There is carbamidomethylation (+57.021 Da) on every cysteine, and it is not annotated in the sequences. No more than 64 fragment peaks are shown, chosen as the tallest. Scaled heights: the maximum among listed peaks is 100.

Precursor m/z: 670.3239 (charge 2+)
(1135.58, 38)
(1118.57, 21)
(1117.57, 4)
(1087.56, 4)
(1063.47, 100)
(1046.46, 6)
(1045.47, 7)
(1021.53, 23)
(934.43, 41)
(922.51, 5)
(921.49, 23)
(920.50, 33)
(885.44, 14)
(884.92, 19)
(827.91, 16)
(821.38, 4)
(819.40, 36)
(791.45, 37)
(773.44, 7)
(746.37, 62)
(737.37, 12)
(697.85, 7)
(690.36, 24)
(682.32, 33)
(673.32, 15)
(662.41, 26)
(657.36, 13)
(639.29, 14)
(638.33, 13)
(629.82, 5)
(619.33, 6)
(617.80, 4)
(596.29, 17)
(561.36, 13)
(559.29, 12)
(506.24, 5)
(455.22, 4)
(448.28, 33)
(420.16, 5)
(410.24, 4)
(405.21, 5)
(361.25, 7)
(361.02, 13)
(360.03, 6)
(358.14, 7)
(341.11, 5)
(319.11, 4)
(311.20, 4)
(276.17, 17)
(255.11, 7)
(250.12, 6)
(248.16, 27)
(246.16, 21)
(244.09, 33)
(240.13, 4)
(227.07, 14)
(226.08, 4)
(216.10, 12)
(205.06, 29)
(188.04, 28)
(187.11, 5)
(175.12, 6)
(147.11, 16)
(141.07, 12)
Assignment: GM(+15.99)NTEETLSLTK
Est. probability: 0.99
Precursor mass error: -0.3 ppm | Intensity explained: 35% | Bond coverage: 10 of 11 | Precursor neutral mass: 1338.633 Da
Peak assignments: 141.07: b2-CH4SO, 147.11: y1, 205.06: b2, 248.16: y2, 255.11: b3-CH4SO, 319.11: b3, 361.25: y3, 420.16: b4, 448.28: y4, 559.29: y10-H2O 2+, 561.36: y5, 638.33: prec-CH4SO 2+, 662.41: y6, 773.44: y7-H2O, 791.45: y7, 920.50: y8, 1021.53: y9, 1117.57: y10-H2O, 1118.57: y10-NH3, 1135.58: y10

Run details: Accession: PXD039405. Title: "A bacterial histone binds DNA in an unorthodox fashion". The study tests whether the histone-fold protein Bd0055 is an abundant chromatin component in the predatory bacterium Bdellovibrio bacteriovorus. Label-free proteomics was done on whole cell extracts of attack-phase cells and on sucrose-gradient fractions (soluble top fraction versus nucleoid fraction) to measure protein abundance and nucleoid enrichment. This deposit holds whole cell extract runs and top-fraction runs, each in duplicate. Sample conditions: organism: Bdellovibrio bacteriovorus; material: cells; extract: whole cell extract; method: Q Exactive, HCD, 120 min gradient. Protease for the digest: trypsin. Fragmented by HCD.